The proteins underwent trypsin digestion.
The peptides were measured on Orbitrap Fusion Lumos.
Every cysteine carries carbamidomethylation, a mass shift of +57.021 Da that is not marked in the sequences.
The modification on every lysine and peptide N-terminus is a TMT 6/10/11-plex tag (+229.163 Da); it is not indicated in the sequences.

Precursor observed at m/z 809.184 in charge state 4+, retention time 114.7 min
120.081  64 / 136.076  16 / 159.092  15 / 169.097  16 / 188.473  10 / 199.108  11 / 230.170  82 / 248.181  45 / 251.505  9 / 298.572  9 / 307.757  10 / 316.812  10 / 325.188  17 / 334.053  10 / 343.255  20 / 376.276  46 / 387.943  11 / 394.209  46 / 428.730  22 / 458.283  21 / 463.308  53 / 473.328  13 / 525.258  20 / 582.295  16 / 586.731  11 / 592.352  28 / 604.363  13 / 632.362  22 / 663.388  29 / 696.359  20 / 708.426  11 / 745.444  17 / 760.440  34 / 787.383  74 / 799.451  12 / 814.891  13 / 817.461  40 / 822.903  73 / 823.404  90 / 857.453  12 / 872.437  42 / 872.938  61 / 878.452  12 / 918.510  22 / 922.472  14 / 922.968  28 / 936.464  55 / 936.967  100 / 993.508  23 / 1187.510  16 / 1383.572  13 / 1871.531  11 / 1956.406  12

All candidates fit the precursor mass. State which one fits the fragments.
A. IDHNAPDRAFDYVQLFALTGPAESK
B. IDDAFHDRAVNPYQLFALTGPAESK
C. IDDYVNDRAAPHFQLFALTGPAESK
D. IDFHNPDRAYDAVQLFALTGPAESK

The answer is D. The number of matched b and y ions is 12 for A, 11 for B, 11 for C and 15 for D.

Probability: 0.99
Fragment assignments:
376.276: y1 +K
463.308: y2 +S
592.352: y3 +E
663.388: y4 +A
760.440: y5 +P
817.461: y6 +G
918.510: y7 +T
343.255: b1 +I
458.283: b2 +D
428.730: b5++ +FHN
787.383: b11++
525.258: b11+++
822.903: b12++ +A
872.437: b13++ +V
936.464: b14++ +Q
799.451: y6-H2O
169.097: int(PA)
120.081: Imm-F
136.076: Imm-Y
230.170: cleaved tag
823.404: b12++ isotope
872.938: b13++ isotope
936.967: b14++ isotope